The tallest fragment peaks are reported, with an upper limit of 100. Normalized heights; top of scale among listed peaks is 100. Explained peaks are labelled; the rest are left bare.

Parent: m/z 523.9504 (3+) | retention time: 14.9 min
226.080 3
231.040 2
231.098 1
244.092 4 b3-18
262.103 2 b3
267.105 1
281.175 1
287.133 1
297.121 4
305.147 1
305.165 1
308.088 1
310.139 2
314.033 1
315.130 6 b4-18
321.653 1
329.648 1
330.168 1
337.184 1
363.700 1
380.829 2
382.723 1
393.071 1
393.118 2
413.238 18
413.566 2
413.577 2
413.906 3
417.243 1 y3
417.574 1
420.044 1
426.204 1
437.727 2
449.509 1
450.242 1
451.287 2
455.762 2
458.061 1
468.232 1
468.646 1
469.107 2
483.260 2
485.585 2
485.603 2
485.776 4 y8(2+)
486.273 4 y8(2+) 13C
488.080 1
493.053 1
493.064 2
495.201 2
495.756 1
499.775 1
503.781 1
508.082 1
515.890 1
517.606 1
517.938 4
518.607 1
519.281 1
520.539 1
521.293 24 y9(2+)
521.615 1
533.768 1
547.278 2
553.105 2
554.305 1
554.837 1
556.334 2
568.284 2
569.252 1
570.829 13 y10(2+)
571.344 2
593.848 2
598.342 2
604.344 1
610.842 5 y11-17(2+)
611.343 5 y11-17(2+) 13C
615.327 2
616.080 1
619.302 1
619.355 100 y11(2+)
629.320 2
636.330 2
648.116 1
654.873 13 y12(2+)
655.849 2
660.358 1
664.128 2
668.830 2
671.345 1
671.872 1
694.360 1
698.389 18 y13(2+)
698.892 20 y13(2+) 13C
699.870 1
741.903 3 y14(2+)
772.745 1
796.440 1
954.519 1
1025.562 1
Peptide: SSSAPVASPNVRRLE (very high, 99%)
Modified residues: none | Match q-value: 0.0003 | Observed mass: 1568.829 Da | Order not shown by the fragments: S8-R12, R13-E15

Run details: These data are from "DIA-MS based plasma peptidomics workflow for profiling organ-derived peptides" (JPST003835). Sample: Mus musculus. Conditions of this sample: material: kidney; extract: endogenous peptide extract. There was no protease digestion in this experiment. For these measurements the instrument was timsTOF HT.